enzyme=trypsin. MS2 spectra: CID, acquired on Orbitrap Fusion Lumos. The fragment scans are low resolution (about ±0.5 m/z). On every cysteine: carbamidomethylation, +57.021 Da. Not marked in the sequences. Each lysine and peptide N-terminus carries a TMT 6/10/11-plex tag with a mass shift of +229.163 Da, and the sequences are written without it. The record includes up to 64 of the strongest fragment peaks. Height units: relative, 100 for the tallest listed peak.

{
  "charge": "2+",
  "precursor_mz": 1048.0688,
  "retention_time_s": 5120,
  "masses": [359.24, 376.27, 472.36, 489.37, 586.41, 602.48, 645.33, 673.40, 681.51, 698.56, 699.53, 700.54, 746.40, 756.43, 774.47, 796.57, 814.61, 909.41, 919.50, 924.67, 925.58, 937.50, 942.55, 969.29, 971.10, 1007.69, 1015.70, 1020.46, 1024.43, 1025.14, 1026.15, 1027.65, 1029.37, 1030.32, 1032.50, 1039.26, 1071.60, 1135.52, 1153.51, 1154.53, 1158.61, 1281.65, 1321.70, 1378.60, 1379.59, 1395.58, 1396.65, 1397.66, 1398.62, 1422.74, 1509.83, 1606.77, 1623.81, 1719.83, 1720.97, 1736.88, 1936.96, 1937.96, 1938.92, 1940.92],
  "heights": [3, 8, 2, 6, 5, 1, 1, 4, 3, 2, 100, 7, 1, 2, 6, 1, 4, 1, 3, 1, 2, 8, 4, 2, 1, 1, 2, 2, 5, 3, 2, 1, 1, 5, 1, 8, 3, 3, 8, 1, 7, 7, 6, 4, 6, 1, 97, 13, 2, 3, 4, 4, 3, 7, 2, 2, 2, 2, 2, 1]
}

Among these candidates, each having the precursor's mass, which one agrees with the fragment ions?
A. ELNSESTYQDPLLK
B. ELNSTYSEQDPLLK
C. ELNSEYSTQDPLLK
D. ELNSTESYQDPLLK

Chosen: B (ELNSTYSEQDPLLK).

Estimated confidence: very high
Peak labels:
m/z 376.27: y1
m/z 489.37: y2
m/z 586.41: b3
m/z 602.48: y3
m/z 673.40: b4
m/z 681.51: y4-H2O
m/z 699.53: y4
m/z 700.54: y4 13C
m/z 756.43: b5-H2O
m/z 774.47: b5
m/z 814.61: y5
m/z 919.50: b6-H2O
m/z 925.58: y6-NH3
m/z 937.50: b6
m/z 942.55: y6
m/z 1024.43: b7
m/z 1039.26: parent-H2O(2+)
m/z 1071.60: y7
m/z 1135.52: b8-H2O
m/z 1153.51: b8
m/z 1154.53: b8 13C
m/z 1158.61: y8
m/z 1281.65: b9
m/z 1321.70: y9
m/z 1378.60: b10-H2O
m/z 1379.59: b10-NH3
m/z 1396.65: b10
m/z 1397.66: b10 13C
m/z 1422.74: y10
m/z 1509.83: y11
m/z 1606.77: b12
m/z 1623.81: y12
m/z 1719.83: b13
m/z 1720.97: b13 13C
m/z 1736.88: y13